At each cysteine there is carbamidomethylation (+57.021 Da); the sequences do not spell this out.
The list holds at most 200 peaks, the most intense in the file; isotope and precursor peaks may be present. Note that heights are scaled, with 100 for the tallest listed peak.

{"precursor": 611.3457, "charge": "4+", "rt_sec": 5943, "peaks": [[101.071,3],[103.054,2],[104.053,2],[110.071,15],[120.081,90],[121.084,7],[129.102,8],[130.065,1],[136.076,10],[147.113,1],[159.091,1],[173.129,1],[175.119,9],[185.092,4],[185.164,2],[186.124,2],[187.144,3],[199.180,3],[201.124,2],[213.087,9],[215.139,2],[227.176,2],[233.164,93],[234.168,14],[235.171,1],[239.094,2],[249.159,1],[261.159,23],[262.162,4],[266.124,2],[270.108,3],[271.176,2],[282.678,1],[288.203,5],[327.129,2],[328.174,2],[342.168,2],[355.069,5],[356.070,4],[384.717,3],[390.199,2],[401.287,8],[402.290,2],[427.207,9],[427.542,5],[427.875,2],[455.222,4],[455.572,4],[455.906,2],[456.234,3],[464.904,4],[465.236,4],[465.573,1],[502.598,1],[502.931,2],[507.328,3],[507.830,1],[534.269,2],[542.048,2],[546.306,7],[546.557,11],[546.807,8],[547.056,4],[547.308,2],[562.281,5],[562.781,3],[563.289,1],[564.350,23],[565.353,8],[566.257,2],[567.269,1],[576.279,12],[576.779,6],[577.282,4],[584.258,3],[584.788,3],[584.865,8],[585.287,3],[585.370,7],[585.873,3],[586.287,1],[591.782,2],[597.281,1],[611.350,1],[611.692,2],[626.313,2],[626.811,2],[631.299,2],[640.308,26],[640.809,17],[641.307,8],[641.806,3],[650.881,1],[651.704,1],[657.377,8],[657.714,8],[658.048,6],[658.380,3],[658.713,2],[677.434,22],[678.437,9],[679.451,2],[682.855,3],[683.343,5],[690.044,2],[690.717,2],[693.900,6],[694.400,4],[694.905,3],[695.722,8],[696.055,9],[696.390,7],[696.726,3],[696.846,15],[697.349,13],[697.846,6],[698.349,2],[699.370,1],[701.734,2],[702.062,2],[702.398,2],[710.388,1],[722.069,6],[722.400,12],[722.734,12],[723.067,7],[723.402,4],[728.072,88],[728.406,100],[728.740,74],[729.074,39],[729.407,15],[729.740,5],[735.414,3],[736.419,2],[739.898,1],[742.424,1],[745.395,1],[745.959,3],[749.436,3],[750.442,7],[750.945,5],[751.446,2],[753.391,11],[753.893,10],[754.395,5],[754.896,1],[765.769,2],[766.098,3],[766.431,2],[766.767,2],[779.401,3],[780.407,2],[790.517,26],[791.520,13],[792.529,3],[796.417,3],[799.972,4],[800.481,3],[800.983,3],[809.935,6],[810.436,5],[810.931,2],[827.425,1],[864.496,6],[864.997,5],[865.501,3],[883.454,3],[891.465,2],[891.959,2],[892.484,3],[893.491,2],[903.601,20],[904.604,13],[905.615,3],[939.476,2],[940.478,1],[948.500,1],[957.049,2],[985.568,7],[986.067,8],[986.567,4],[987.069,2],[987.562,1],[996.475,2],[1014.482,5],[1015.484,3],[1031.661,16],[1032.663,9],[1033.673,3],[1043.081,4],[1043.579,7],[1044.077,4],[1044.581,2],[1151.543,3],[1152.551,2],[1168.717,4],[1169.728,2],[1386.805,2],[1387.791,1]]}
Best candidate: FLPDGGKEVLSMHQILLYLLR - very high, 99%
PTMs: none; Formula: C114H184N28O29S; Theoretical neutral mass: 2441.3505 Da; Precursor error: +1.3 ppm; Share of listed intensity explained: 70%; Backbone bonds with an ion: 18 of 20; Protein: Ribonuclease 3 (DROSHA, Q9NRR4); Position in protein: 688-708; Protein's organism: Homo sapiens; Order not fixed by the main ion series: G6-K7, S11-M12
Marked peaks: immonium Q 101.071; immonium M 104.053; immonium H 110.071; immonium F 120.081; immonium F 13C 121.084; immonium Y 136.076; internal-LS-CO 173.129; y1 175.119; internal-PD-CO 185.092; internal-GK 186.124; internal-IL-CO 199.180; internal-LS 201.124; internal-PD 213.087; internal-IL 227.176; a2 233.164; a2 13C 234.168; a2 13C2 235.171; b2 261.159; b2 13C 262.162; internal-HQ 266.124; internal-PDG 270.108; y2-NH3 271.176; y4(2+) 282.678; y2 288.203; internal-PDGG 327.129; y3 401.287; y3 13C 402.290; internal-PDGGK 455.222; y19(4+) 546.306; y19(4+) 13C 546.557; y19(4+) 13C2 546.807; y19(4+) 13C3 547.056; y4 564.350; y4 13C 565.353; y9(2+) 584.865; y9(2+) 13C 585.370; y9(2+) 13C2 585.873; y17(3+) 657.377; y17(3+) 13C 657.714; y17(3+) 13C2 658.048; y17(3+) 13C3 658.380; y5 677.434; y5 13C 678.437; y11(2+) 693.900; y11(2+) 13C 694.400; y11(2+) 13C2 694.905; y18(3+) 695.722; y18(3+) 13C 696.055; y18(3+) 13C2 696.390; y18(3+) 13C3 696.726; y19(3+) 728.072; y19(3+) 13C 728.406; y19(3+) 13C2 728.740; y19(3+) 13C3 729.074; y12(2+) 750.442; y12(2+) 13C 750.945; y12(2+) 13C2 751.446; y20(3+) 765.769; y20(3+) 13C 766.098; y20(3+) 13C2 766.431; y20(3+) 13C3 766.767; y6 790.517; y6 13C 791.520; y6 13C2 792.529; y13(2+) 799.972; y14(2+) 864.496; y14(2+) 13C 864.997; y14(2+) 13C2 865.501; y7 903.601; y7 13C 904.604; y7 13C2 905.615; y16(2+) 957.049; y17(2+) 985.568; y17(2+) 13C 986.067; y17(2+) 13C2 986.567; y17(2+) 13C3 987.069; y8 1031.661; y8 13C 1032.663; y8 13C2 1033.673; y18(2+) 1043.081; y18(2+) 13C 1043.579; y18(2+) 13C2 1044.077; y18(2+) 13C3 1044.581; y9 1168.717; y9 13C 1169.728

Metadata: Taxon: Homo sapiens. Digested with trypsin. MS/MS fragmentation: HCD.